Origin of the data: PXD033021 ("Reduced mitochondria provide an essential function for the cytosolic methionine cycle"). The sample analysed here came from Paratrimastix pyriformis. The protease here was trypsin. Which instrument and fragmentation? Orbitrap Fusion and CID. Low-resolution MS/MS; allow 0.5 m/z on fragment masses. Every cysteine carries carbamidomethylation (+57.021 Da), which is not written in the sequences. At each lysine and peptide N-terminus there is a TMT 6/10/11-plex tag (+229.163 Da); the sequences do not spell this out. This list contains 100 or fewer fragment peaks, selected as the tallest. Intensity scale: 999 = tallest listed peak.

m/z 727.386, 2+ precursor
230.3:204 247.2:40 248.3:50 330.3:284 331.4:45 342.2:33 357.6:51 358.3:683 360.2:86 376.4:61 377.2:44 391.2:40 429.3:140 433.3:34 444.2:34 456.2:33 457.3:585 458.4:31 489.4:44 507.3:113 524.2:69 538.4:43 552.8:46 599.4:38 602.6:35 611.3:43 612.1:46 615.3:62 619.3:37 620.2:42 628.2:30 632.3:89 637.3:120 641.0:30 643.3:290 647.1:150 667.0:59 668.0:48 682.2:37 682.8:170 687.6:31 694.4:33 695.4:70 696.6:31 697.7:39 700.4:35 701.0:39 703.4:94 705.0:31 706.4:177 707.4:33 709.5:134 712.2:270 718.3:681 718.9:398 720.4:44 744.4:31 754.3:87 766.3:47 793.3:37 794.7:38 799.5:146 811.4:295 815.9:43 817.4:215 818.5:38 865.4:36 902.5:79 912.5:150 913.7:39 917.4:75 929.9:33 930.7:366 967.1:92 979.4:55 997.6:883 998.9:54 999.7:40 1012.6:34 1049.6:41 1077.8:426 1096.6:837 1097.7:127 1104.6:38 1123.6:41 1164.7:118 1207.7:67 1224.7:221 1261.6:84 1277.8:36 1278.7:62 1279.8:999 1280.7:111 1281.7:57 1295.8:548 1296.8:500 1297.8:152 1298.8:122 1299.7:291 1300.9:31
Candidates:
1. QVWSSLFSDR (confident, 99%)
PTMs: only the fixed ones
Elemental formula: C63[13C]4H101N16[15N]O19
Calculated monoisotopic mass: 1452.7564 Da
Intensity explained: 58%
Taxon: Paratrimastix pyriformis
Order not shown by the fragments: none
Ions assigned: y4 (524.2) | y5 (637.3) | y7 (811.4) | y8 (997.6) | y9 (1096.6) | b1 (358.3) | b2 (457.3) | b3 (643.3) | b5 (817.4) | b6 (930.7) | b7 (1077.8) | b8 (1164.7) | b9 (1279.8) | y3-NH3 (360.2) | y4-NH3 (507.3) | y5-H2O (619.3) | y6-H2O (706.4) | y8-H2O (979.4) | b5-H2O (799.5) | b6-H2O (912.5) | b9-H2O (1261.6) | a1 (330.3) | a2 (429.3) | a3 (615.3) | prec-H2O 2+ (718.3) | b2 isotope (458.4) | b5 isotope (818.5) | y9 isotope (1097.7) | b9 isotope (1280.7)